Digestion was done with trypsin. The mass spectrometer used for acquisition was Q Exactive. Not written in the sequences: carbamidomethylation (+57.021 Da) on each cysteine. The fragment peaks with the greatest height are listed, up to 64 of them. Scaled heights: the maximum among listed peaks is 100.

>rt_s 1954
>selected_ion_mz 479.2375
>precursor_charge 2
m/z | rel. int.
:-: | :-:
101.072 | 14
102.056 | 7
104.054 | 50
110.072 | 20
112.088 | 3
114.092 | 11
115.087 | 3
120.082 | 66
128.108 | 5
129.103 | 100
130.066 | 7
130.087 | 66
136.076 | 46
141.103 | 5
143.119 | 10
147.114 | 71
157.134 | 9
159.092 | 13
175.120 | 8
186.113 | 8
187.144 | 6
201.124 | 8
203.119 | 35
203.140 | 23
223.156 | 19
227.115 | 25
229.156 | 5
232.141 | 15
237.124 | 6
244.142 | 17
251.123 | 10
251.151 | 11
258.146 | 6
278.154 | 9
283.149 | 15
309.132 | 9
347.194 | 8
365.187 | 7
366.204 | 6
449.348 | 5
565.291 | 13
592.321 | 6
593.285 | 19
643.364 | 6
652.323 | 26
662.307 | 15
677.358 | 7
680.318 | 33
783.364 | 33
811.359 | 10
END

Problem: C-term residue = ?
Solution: Lysine, i.e. K.

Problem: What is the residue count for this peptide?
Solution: 7 residues long.

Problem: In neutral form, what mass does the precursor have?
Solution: 956.460 Da, found by subtracting 1.00728 from the m/z and multiplying the difference by 2.

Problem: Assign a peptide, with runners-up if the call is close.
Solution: SRWYSMK - 0.95

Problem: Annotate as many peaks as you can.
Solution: 104.054 [imm. M], 112.088 [imm. R-17], 129.103 [y1-18], 130.087 [y1-17], 136.076 [imm. Y], 147.114 [y1], 159.092 [imm. W], 227.115 [b2-17], 244.142 [b2], 278.154 [y2], 365.187 [y3], 565.291 [a4], 593.285 [b4], 652.323 [a5], 662.307 [b5-18], 680.318 [b5], 783.364 [a6], 811.359 [b6]

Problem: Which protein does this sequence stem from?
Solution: Fibrinogen gamma chain (FGG, F6W2Y1), residues 407 to 413.